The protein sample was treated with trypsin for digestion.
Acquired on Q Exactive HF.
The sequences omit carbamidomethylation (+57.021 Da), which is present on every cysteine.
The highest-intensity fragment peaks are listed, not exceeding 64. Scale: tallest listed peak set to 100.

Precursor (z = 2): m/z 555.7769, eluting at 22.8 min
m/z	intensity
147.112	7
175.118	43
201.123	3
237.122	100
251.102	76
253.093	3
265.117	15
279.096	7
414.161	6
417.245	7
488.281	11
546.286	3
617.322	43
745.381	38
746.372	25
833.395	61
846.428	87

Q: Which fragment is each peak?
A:
237.122	a2
846.428	y8
617.322	y5
175.118	y1
745.381	y7
265.117	b2
488.281	y4
417.245	y3

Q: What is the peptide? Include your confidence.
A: {"TYTGAEALER": "high, 99%"}

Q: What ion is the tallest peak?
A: The peak at m/z 237.122 is the ion a2, which here means the first 2 residues (TY), charge 1+, minus CO.

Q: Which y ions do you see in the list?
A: y1, y3, y4, y5, y7 and y8.

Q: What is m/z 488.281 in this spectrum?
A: m/z: 488.281 | Ion: y4 | Description: the last 4 residues (ALER), charge 1+